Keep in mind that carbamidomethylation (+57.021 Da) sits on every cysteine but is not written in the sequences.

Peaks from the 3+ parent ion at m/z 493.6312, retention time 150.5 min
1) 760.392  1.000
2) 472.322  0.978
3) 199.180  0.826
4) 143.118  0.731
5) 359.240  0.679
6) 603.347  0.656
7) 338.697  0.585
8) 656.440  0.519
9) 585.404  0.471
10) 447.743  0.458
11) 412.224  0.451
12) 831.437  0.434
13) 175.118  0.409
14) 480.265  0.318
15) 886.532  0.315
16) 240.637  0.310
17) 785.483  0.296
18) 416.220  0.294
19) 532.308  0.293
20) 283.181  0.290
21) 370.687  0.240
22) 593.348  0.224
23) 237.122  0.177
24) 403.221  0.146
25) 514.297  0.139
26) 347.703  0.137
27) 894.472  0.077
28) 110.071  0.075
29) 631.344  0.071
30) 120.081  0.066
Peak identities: y1 +R = 175.118 | y3 +AL = 359.240 | y4 +I = 472.322 | y5 +L = 585.404 | y6 +A = 656.440 | y7 +E = 785.483 | y8 +T = 886.532 | b4 = 480.265 | b4(2+) = 240.637 | b5 +L = 593.348 | b6(2+) +T = 347.703 | b7(2+) +E = 412.224 | b8 +A = 894.472 | b8(2+) = 447.743 | y11-18(2+) = 603.347 | b2-17(2+) = 120.081 | b6-18(2+) = 338.697 | b7-18(2+) = 403.221 | Imm-H = 110.071
Best hit: RVHSLTEALIALR
Posterior probability: 0.99
Modifications: none
Calculated mass: 1477.8729 Da
Intensity explained: 61%
Backbone bonds with an ion: 8 of 12
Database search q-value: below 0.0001
Protein match: tRNA modification GTPase MnmE (mnmE, P0A175)
Neutral mass: 1477.872 Da
Order not fixed by the main ion series: R1-S4, A11-L12

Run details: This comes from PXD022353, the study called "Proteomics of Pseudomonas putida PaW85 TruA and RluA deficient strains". Sample origin: Pseudomonas putida KT2440. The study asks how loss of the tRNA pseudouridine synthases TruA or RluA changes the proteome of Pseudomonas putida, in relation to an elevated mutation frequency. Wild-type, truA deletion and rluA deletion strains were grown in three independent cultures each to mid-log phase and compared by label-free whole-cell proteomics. Conditions of this sample: strain: PaW85 (KT2440 isogenic); material: whole cells; genotype: rluA deletion; medium: M9 glucose + casamino acids; time: mid-log phase. Digestion of the proteins employed trypsin. Acquired on LTQ Orbitrap XL.